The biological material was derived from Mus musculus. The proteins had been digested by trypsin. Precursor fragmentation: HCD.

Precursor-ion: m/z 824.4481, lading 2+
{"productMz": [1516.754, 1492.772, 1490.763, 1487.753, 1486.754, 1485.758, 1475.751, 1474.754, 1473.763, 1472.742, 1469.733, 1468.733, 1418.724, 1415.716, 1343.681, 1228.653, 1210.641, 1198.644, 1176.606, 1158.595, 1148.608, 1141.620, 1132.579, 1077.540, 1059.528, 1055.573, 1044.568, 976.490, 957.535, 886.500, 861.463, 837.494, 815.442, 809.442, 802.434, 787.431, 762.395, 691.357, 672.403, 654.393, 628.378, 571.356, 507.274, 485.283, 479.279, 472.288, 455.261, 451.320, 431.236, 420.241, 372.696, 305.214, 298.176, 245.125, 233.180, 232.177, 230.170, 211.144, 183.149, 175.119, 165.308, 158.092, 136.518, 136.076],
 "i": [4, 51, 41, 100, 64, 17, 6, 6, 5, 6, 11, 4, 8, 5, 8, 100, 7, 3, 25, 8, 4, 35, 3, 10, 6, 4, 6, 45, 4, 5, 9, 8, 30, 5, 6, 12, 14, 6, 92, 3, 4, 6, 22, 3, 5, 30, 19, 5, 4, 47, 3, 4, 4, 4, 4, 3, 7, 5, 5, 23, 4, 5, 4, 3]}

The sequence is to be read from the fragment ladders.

In neutral form, the 2+ precursor at m/z 824.4481 has a mass of 1646.882 Da.

y series read C-terminus first; origin at water plus a proton (19.018):
y1 175.119: +156.101 = R
y 472.288: +297.169 = a gap, not read here
y 571.356: +99.068 = V
y 672.403: +101.047 = T
y 787.431: +115.028 = D
y 886.500: +99.069 = V
y 957.535: +71.035 = A
y 1044.568: +87.033 = S
y 1141.620: +97.052 = P
y 1228.653: +87.033 = S
Remainder from the last y ion to MH+: 419.24 = D with the terminal +304.21

b series, read from the N-terminus, starting from a proton (1.007):
b1 420.241: +419.234 = D with the terminal +304.21
b2 507.274: +87.033 = S
b4 691.357: +184.083 = possibly P + S (order not shown)
b5 762.395: +71.038 = A
b6 861.463: +99.068 = V
b7 976.490: +115.027 = D
b8 1077.540: +101.050 = T
b9 1176.606: +99.066 = V
b 1473.763: +297.157 = a gap, not read here
From the last b ion to the whole peptide (MH+ - H2O): 156.12 = R

Reading, N- to C-terminus: (+304.21)-DSPSAVDTV[297.157 Da]R (unresolved stretches are given as masses).

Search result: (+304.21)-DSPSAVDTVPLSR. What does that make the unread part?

297.157: PLS, 297.169 by calculation
Whole peptide: calculated 1646.880 Da, measured 1646.882.

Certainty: very high
Ions assigned: 158.092 = y1-NH3, 175.119 = y1, 183.149 = int PL-CO, 211.144 = int PL, 245.125 = y2-NH3, 298.176 = int TVP, 305.214 = whole tag, 420.241 = b1, 455.261 = y4-NH3, 472.288 = y4, 507.274 = b2, 571.356 = y5, 654.393 = y6-H2O, 672.403 = y6, 691.357 = b4, 762.395 = b5, 787.431 = y7, 815.442 = precursor-H2O^2+, 861.463 = b6, 886.500 = y8, 957.535 = y9, 976.490 = b7, 1044.568 = y10, 1059.528 = b8-H2O, 1077.540 = b8, 1141.620 = y11, 1148.608 = a9, 1158.595 = b9-H2O, 1176.606 = b9, 1210.641 = y12-H2O, 1228.653 = y12, 1473.763 = b12